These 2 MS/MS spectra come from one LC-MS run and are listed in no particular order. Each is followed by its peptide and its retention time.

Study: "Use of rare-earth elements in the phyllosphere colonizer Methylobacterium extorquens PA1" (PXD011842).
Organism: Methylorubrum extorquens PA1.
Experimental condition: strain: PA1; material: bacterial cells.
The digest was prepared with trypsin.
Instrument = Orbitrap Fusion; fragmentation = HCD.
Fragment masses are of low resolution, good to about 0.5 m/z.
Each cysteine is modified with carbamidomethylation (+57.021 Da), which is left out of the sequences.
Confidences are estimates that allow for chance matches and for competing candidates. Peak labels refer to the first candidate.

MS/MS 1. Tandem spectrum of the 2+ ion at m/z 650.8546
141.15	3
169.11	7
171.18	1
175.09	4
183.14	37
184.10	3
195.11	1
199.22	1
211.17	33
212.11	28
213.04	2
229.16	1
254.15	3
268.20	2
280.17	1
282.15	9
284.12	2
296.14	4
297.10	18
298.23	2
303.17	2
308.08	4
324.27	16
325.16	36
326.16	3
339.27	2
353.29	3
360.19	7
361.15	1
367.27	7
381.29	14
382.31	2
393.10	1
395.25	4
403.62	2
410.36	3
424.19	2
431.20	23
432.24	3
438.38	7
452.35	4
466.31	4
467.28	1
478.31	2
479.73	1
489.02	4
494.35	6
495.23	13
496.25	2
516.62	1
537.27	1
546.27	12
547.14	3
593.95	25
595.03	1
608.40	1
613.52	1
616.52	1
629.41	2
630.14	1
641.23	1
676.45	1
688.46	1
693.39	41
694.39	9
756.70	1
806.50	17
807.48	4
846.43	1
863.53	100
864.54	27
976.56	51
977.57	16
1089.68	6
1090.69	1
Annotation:
* 175.09 = y(1)
* 297.10 = a(3)
* 325.16 = b(3)
* 360.19 = y(4)
* 361.15 = y(4) isotope
* 410.36 = a(4)
* 431.20 = y(5)
* 438.38 = b(4)
* 478.31 = b(5)-17
* 489.02 = y(10)^2
* 495.23 = b(5)
* 496.25 = b(5) isotope
* 546.27 = y(6)
* 547.14 = y(6) isotope
* 593.95 = y(12)^2
* 693.39 = y(7)
* 694.39 = y(7) isotope
* 806.50 = y(8)
* 807.48 = y(8) isotope
* 863.53 = y(9)
* 864.54 = y(9) isotope
* 976.56 = y(10)
* 977.57 = y(10) isotope
* 1089.68 = y(11)
* 1090.69 = y(11) isotope
Proposed sequence: (carb)-APIIGIFDAGGAR
Confidence: highly likely
RT: 106.4 min

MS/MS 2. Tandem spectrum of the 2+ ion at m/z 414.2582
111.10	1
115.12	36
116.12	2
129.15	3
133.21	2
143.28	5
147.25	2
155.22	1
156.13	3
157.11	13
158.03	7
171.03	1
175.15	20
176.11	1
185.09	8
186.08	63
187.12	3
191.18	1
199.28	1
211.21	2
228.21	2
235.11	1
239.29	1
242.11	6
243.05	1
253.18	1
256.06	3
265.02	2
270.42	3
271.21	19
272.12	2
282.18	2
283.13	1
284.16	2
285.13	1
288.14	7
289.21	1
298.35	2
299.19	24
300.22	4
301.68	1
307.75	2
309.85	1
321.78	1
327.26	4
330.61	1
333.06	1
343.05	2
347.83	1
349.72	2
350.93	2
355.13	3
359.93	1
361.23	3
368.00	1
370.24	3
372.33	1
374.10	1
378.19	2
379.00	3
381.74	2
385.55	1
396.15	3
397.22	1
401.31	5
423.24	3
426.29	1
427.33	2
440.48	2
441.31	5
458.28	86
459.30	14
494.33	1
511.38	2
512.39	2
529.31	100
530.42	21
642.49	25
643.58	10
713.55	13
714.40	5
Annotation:
* 115.12 = b(1)
* 157.11 = y(1)-18
* 175.15 = y(1)
* 186.08 = b(2)
* 271.21 = a(3) or y(2)-17
* 288.14 = y(2)
* 299.19 = b(3)
* 370.24 = b(4)
* 401.31 = y(3)
* 441.31 = y(4)-17
* 458.28 = y(4)
* 459.30 = y(4) isotope
* 511.38 = y(5)-18
* 529.31 = y(5)
* 530.42 = y(5) isotope
* 642.49 = y(6)
* 643.58 = y(6) isotope
* 713.55 = y(7)
* 714.40 = y(7) isotope
Proposed sequence: (carb)-AALAGLLR
Confidence: highly likely
RT: 87.1 min